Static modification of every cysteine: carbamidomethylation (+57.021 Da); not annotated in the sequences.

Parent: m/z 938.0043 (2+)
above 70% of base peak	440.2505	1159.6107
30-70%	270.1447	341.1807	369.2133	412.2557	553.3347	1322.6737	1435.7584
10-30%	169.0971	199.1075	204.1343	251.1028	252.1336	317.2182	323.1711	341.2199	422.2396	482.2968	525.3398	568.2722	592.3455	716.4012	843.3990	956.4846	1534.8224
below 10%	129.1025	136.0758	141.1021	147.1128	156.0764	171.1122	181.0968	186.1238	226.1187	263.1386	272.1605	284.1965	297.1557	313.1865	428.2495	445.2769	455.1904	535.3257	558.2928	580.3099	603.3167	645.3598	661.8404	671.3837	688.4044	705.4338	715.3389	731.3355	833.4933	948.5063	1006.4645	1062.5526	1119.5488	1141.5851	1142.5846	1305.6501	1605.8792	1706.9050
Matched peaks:
147.1128: y1+ +K
204.1343: y2+ +G
317.2182: y3+ +I
445.2769: y4+ +Q
592.3455: y5+ +F
705.4338: y6+ +I
833.4933: y7+ +Q
948.5063: y8+ +D
1062.5526: y9+ +N
1159.6107: y10+ +P
580.3099: y10++
1322.6737: y11+ +Y
661.8404: y11++
1435.7584: y12+ +I
1534.8224: y13+ +V
1706.9050: y15+ +TA
169.0971: b2+ +AP
270.1447: b3+ +T
341.1807: b4+ +A
440.2505: b5+ +V
553.3347: b6+ +I
716.4012: b7+ +Y
129.1025: y1-H2O+
186.1238: y2-H2O+
428.2495: y4-NH3+
688.4044: y6-NH3+
1142.5846: y10-NH3+
1305.6501: y11-NH3+
252.1336: b3-H2O+
323.1711: b4-H2O+
422.2396: b5-H2O+
535.3257: b6-H2O+
141.1021: a2+
313.1865: a4+
412.2557: a5+
525.3398: a6+
171.1122: internal AV
181.0968: internal PT-H2O
199.1075: internal PT
272.1605: internal TAV
284.1965: internal AVI
369.2133: internal PTAV
455.1904: internal PNDQ
482.2968: internal PTAVI
568.2722: internal PNDQI
645.3598: internal PTAVIY
715.3389: internal PNDQIF
136.0758: imm. Y
Candidates, best first:
#1 APTAVIYPNDQIFQIGK [firm]
Molecular formula: C87H135N21O25; Calculated monoisotopic mass: 1873.9938 Da; Error: +0.1 ppm; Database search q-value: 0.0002; Protein match: transketolase (PSYICH_LOCUS14143, A0A9P0DD90); Taxon: Psylliodes chrysocephalus; Precursor neutral mass: 1873.994 Da; Order not fixed by the main ion series: A1-P2

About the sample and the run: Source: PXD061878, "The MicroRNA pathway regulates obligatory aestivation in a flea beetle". Sample: Psylliodes chrysocephalus. The sample: material: whole body, adult females (pool of 4). The protease here was trypsin. Measured on Q Exactive (HCD).